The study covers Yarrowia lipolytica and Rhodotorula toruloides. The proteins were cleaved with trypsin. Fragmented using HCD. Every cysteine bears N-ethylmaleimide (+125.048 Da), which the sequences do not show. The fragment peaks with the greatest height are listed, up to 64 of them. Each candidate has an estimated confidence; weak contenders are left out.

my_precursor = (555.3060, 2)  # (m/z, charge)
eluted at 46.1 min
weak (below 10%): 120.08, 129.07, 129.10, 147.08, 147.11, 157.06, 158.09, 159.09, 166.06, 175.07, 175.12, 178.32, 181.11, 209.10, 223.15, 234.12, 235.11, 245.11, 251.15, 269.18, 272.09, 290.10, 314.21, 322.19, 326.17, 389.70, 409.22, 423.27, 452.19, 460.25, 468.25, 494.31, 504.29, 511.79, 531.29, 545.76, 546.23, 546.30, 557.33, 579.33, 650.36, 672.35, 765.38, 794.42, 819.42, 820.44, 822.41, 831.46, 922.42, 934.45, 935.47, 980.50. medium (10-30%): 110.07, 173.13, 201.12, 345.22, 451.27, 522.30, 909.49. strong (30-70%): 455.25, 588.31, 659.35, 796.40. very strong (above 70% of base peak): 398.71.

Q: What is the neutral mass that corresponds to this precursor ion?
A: The neutral mass is 1108.597 Da, from (m/z − 1.00728) × 2.

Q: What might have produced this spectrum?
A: SLIHAGADGLR - 0.99

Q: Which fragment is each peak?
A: 175.12 = y1, 345.22 = y3, 460.25 = y4, 531.29 = y5, 588.31 = y6, 659.35 = y7, 796.40 = y8, 398.71 = y8++, 909.49 = y9, 455.25 = y9++, 511.79 = y10++, 201.12 = b2, 314.21 = b3, 451.27 = b4, 522.30 = b5, 579.33 = b6, 650.36 = b7, 765.38 = b8, 822.41 = b9, 468.25 = b10++, 158.09 = y1-NH3, 389.70 = y8-H2O++, 504.29 = b5-H2O, 173.13 = a2, 423.27 = a4, 494.31 = a5, 794.42 = a9, 546.30 = parent-H2O++, 129.07 = int AG, 181.11 = int HA-CO, 209.10 = int HA, 223.15 = int IH-CO, 251.15 = int IH, 322.19 = int IHA, 110.07 = immonium H

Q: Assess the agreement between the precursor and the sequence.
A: Expected m/z 555.3067; deviation -1.3 ppm.

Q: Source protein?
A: Inosine-5'-monophosphate dehydrogenase (FGENESH: predicted gene_1.27, A0A0K3CAJ2, Rhodotorula toruloides), residues 317 to 327 (shared; other genes: 2).

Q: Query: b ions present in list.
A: b2, b3, b4, b5, b6, b7, b8, b9 and b10.

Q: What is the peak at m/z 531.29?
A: Ion: y5. m/z: 531.29. Corresponds to the last 5 residues (ADGLR), charge 1+.